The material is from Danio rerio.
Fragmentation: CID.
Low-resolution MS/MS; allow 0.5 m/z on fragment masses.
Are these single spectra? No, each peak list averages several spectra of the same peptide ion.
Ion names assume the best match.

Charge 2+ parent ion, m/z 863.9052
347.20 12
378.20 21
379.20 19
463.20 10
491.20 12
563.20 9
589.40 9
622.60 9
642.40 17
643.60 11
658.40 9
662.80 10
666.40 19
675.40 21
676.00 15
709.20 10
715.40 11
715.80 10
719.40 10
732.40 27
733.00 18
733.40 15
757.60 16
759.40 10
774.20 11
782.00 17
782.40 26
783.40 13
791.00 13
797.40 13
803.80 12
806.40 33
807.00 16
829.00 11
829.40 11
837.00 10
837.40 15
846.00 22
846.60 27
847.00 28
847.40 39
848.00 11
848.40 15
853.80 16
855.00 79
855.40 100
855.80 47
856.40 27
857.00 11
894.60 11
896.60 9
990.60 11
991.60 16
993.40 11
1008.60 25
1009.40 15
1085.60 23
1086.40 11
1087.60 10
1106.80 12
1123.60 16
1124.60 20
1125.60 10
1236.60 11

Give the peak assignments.
y3	347.20
b3	378.20
b4	491.20
y6	642.40
y12++	675.40
b6	719.40
y7	757.60
y14++	806.40
precursor-H2O++	855.00
y8	894.60
y9-H2O	990.60
y9-NH3	991.60
y9	1008.60
y9 isotope	1009.40
b9	1085.60
b9 isotope	1086.40
y10	1123.60
b10-H2O	1124.60
b10-H2O isotope	1125.60
y11	1236.60

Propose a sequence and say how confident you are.
* DFDIIDNHDGTHTVK (confidence 0.99)

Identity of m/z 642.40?
The identity of the m/z 642.40 peak is y6: the last 6 residues (GTHTVK), charge 1+.

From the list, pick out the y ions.
y3, y6, y7, y8, y9, y10, y11, y12 and y14.

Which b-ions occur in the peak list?
b3, b4, b6 and b9.